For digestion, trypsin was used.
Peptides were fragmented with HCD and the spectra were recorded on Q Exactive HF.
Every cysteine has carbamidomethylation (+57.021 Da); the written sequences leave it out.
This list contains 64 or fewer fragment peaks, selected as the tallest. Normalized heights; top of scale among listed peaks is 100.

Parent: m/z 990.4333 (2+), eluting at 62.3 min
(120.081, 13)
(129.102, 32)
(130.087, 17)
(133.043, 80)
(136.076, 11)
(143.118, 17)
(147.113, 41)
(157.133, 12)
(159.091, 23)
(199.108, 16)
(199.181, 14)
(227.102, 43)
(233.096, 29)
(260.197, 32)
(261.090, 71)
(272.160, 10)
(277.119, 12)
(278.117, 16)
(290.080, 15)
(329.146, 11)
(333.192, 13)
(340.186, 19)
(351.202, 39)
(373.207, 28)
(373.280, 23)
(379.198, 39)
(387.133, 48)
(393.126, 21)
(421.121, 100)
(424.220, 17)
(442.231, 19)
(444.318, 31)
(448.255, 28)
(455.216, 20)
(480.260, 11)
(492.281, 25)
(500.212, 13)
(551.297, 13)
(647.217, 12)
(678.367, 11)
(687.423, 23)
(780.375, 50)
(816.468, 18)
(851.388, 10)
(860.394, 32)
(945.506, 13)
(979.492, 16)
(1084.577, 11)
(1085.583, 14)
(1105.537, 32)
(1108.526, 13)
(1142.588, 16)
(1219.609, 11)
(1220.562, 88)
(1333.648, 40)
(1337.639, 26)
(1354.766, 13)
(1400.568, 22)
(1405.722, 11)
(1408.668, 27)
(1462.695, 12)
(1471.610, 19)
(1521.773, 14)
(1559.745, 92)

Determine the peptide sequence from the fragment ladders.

Precursor m/z 990.4333, charge 2+, neutral mass 1978.852 Da.

Beginning at water plus a proton (19.018), read the y ions from the C-terminus:
y1 147.113: +128.095 = K
y2 260.197: +113.084 = L/I
y3 373.280: +113.083 = L/I
y4 444.318: +71.038 = A
y6 687.423: +243.105 = a gap consistent with D + K, or D + Q, or E + N, or G + W
y7 816.468: +129.045 = E
y8 945.506: +129.038 = E
y9 1105.537: +160.031 = C(+57.02)
y10 1220.562: +115.025 = D
y11 1333.648: +113.086 = L/I
y12 1462.695: +129.047 = E
y13 1559.745: +97.050 = P
MH+ exceeds the last y ion by 420.11, corresponding to an unresolved gap

b ladder, starting at 1.007 for a proton, read from the N-terminus:
b2 261.090: +260.083 = a gap consistent with E + M
b3 421.121: +160.031 = C(+57.02)
b5 647.217: +226.096 = a gap consistent with E + P

Sequence with mass gaps: (260.083 Da)CPELDCEE(243.105 Da)ALLK. L = Leu or Ile.

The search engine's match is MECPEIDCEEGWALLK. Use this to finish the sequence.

260.083 = ME (calculated 260.083)
243.105 = GW (calculated 243.101)
Its calculated mass is 1978.847 Da, and the precursor gives 1978.852.

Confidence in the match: 99%
Fragment annotation: 147.11 y1 | 260.20 y2 | 373.28 y3 | 444.32 y4 | 687.42 y6 | 816.47 y7 | 945.51 y8 | 1105.54 y9 | 1220.56 y10 | 1333.65 y11 | 1462.70 y12 | 1559.75 y13 | 780.38 y13²⁺ | 860.39 y14²⁺ | 261.09 b2 | 421.12 b3 | 647.22 b5 | 129.10 y1-H2O | 130.09 y1-NH3 | 851.39 y14-H2O²⁺ | 233.10 a2 | 393.13 a3 | 199.11 int PE-CO | 227.10 int PE | 290.08 int EC | 340.19 int PEI | 387.13 int ECP | 455.22 int PEID | 133.04 C(cam) immonium | 159.09 W immonium
Likely interfering peptide: STASLLATQESDVMVGPFK [z=2] - 448.26 y4 | 678.37 y6 | 979.49 y9 | 1337.64 y12 | 1521.77 y14